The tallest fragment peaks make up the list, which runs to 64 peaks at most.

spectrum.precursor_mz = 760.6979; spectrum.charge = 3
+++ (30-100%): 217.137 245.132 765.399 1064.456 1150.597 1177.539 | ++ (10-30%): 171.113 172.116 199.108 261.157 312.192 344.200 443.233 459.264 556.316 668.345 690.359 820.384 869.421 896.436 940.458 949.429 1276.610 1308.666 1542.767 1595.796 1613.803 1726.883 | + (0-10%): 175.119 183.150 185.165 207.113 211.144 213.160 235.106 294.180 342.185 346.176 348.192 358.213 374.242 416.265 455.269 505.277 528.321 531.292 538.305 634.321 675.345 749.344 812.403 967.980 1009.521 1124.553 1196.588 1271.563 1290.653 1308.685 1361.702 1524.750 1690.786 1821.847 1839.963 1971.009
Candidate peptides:
#1 TPFLMSGTSYADLMPHDLQR 0.99
Calculated monoisotopic mass: 2279.0715 Da
Bond coverage: 12 of 19
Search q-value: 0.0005
Residues whose order the peaks leave open: T1-P2, S6-A11, L18-Q19
Fragment matches: y6 at 765.40, b4 at 459.26, y7 at 896.44, b2 at 199.11, a2 at 171.11, y5 at 668.35, b3 at 346.18, y9 at 1124.55, int PFL at 358.21, b12 at 1271.56, y8 at 1009.52, y4 at 531.29, y3 at 416.27, y15 at 1690.79, int LMP at 342.19, y16 at 1821.85, y1 at 175.12

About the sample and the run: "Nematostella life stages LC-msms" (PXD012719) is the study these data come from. Sample source (organism): Nematostella vectensis. Digest: trypsin. Note that the instrument was Q Exactive. These are deconvoluted peaks, so an ion of higher charge, the precursor included, can appear at its 1+ m/z.